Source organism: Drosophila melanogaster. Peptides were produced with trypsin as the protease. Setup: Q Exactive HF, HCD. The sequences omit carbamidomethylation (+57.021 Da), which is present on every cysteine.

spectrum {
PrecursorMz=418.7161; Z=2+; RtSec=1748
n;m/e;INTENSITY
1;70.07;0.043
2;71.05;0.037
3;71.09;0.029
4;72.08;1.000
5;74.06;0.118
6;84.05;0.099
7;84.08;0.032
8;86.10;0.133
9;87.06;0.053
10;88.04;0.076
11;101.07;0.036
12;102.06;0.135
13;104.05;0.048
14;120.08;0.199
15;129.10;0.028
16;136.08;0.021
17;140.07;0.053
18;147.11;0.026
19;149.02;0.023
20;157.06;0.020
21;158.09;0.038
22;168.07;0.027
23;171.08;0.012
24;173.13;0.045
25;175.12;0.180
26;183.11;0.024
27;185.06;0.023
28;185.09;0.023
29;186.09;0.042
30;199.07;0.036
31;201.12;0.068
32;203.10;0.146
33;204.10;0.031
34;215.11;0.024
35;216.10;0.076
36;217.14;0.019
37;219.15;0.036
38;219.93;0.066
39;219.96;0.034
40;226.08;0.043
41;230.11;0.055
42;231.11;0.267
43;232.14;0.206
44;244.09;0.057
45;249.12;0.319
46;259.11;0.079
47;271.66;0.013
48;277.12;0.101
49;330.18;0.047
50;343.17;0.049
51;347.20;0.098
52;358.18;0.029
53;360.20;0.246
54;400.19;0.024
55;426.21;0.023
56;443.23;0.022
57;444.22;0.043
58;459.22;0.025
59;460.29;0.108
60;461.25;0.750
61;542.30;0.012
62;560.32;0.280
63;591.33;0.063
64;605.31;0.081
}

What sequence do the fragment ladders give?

Charge 2+ and m/z 418.7161 put the neutral mass of the precursor at 835.418 Da.

Reading the y ions from the C-terminus, with water plus a proton (19.018) as the start:
y1 175.12: +156.10 = R
y2 232.14: +57.02 = G
y3 360.20: +128.06 = Q
y4 461.25: +101.05 = T
y5 560.32: +99.07 = V
Between the last y ion and the whole peptide (MH+): 276.10 = a gap that fits E + F (order open)

So far the sequence reads <276.10>VTQGR, with masses in place of the unread parts.

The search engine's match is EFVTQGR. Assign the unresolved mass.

EF weighs 276.111, for the gap of 276.10.
Its calculated mass is 835.419 Da, and the precursor gives 835.418.

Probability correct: 99%
Peak assignments:
72.08: immonium V
74.06: immonium T
84.05: immonium E-H2O
101.07: immonium Q
102.06: a1
120.08: immonium F
158.09: y1-NH3
173.13: VT-CO internal
175.12: y1
183.11: VT-H2O internal
201.12: VT internal
215.11: y2-NH3
230.11: TQ internal
232.14: y2
249.12: a2
259.11: b2-H2O
271.66: y5-H2O++
277.12: b2
343.17: y3-NH3
358.18: b3-H2O
360.20: y3
443.23: y4-H2O
444.22: y4-NH3
459.22: b4-H2O
461.25: y4
542.30: y5-H2O
560.32: y5